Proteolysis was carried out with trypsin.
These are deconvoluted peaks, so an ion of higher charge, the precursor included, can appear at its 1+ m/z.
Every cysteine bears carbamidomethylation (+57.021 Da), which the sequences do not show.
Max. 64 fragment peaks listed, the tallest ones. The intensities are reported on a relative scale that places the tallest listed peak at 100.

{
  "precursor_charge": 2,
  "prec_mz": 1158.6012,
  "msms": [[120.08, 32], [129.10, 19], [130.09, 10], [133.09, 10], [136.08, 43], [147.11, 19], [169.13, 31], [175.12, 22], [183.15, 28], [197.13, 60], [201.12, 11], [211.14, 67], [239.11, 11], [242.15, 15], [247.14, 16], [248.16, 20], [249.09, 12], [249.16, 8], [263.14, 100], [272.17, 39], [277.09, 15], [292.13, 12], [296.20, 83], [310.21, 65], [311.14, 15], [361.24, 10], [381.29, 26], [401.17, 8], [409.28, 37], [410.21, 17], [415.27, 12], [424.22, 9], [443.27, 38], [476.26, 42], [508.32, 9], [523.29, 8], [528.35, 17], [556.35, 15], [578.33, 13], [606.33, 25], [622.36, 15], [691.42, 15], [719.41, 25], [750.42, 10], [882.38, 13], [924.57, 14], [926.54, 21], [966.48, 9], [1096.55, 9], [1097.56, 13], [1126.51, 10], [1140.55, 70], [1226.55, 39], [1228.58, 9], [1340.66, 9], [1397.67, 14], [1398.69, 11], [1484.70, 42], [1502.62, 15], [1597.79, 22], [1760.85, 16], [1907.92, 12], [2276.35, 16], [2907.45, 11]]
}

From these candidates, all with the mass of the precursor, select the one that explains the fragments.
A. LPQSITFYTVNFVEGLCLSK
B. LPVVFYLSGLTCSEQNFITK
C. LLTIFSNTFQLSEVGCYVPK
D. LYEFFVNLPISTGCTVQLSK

The answer is LPVVFYLSGLTCSEQNFITK, option B. The matched b and y ions number 2 for A, 19 for B, 1 for C and 1 for D.

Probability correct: 0.99
Fragment matches: 120.08 is imm(F), 129.10 is y1-H2O, 130.09 is y1-NH3, 136.08 is imm(Y), 147.11 is y1, 183.15 is a2, 211.14 is b2, 248.16 is y2, 296.20 is PVV internal, 310.21 is b3, 361.24 is y3, 381.29 is a4, 409.28 is b4, 410.21 is VFY internal, 443.27 is PVVF internal, 508.32 is y4, 523.29 is VFYL internal, 528.35 is a5, 556.35 is b5, 606.33 is PVVFY internal, 622.36 is y5, 691.42 is a6, 719.41 is b6, 750.42 is y6, 966.48 is y8, 1126.51 is y9, 1340.66 is y11, 1397.67 is y12, 1484.70 is y13, 1597.79 is y14, 1760.85 is y15, 1907.92 is y16